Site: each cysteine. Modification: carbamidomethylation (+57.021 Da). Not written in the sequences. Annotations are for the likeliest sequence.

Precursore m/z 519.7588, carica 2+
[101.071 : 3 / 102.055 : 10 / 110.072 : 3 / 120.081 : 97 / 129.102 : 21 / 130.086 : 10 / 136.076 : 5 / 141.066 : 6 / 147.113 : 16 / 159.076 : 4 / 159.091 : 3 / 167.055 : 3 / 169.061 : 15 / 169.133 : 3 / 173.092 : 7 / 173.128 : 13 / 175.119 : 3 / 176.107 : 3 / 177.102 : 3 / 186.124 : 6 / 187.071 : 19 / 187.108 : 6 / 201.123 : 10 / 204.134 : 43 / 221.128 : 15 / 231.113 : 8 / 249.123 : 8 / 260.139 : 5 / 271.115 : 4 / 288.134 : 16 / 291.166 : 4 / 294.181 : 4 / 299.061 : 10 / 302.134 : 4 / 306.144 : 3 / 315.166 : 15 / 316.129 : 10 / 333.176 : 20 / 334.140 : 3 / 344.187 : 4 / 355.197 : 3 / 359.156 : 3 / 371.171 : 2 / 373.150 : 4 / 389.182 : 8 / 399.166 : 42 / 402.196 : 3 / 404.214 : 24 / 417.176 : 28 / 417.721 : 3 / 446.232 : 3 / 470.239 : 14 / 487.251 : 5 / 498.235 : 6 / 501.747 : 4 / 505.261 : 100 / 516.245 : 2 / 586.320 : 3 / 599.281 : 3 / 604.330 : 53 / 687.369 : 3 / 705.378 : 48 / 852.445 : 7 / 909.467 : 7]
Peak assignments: {"y1": 147.113, "y2": 204.134, "y3": 333.176, "y4": 404.214, "y5": 505.261, "y6": 604.330, "y7": 705.378, "y8": 852.445, "y9": 909.467, "b2": 187.071, "b3": 334.140, "y1-H2O": 129.102, "y1-NH3": 130.086, "y2-H2O": 186.124, "y2-NH3": 187.108, "y3-H2O": 315.166, "y5-H2O": 487.251, "y6-H2O": 586.320, "y7-H2O": 687.369, "y7-H2O++": 344.187, "y8-H2O++": 417.721, "y9-H2O++": 446.232, "b2-H2O": 169.061, "b3-H2O": 316.129, "b4-H2O": 417.176, "b5-H2O": 516.245, "a1": 102.055, "a2": 159.076, "a3": 306.144, "internal TA": 173.092, "internal TV-CO": 173.128, "internal TV": 201.123, "internal FT-CO": 221.128, "internal FT-H2O": 231.113, "internal FT": 249.123, "internal TAE": 302.134, "internal TAEG": 359.156, "F immonium": 120.081}
Proposed sequence: EGFTVTAEGK (prob. 99%)
Modified residues: none
Chemical formula: C45H71N11O17
Precursor error: +0.1 ppm
Cleavages seen: 9 of 9
Source protein: Complement C3 (C3, P01024)
Position in protein: 1328-1337
Protein's organism: Homo sapiens
Precursor neutral mass: 1037.503 Da
Order not shown by the fragments: none

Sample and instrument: Species: Homo sapiens. Which fragmentation method? HCD.